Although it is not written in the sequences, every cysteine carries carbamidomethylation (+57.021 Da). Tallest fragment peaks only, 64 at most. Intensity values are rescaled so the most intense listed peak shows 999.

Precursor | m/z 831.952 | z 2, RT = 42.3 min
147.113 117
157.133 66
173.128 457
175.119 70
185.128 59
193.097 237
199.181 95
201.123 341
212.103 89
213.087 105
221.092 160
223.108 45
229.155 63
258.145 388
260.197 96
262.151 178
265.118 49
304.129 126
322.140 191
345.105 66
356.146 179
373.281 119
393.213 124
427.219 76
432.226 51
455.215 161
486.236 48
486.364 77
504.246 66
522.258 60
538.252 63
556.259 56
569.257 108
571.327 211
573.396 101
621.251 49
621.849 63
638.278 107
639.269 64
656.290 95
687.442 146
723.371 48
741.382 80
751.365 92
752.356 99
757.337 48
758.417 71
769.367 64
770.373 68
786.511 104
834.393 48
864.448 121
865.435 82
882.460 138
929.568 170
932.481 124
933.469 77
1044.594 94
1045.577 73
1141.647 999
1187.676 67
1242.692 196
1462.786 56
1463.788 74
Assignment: SLGYTPDE(me)VNSILLK (very likely, 90%)
Modified residues: methylation on E8; Molecular formula: C75H123N17O25; Intensity explained: 67%; Organism: Flavobacterium johnsoniae; Measured neutral mass: 1661.889 Da
Marked peaks: 147.113 = y1 +K; 260.197 = y2 +L; 373.281 = y3 +L; 486.364 = y4 +I; 573.396 = y5 +S; 687.442 = y6 +N; 786.511 = y7 +V; 929.568 = y8 +E(me); 1044.594 = y9 +D; 1141.647 = y10 +P; 571.327 = y10^2+; 1242.692 = y11 +T; 621.849 = y11^2+; 1462.786 = y13 +GY; 201.123 = b2 +SL; 258.145 = b3 +G; 522.258 = b5 +YT; 504.246 = b5-H2O; 173.128 = a2; 193.097 = internal GY-CO; 213.087 = internal PD; 221.092 = internal GY; 265.118 = internal YT; 304.129 = internal GYT-H2O; 322.140 = internal GYT; 356.146 = internal PDE(me); 455.215 = internal PDE(me)V; 569.257 = internal PDE(me)VN; 656.290 = internal PDE(me)VNS; 1463.788 = y13 isotope

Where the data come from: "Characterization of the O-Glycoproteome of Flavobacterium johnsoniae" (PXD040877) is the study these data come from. Sample from Flavobacterium johnsoniae UW101. The digest was prepared with trypsin. Instrument of acquisition: Orbitrap Fusion Lumos.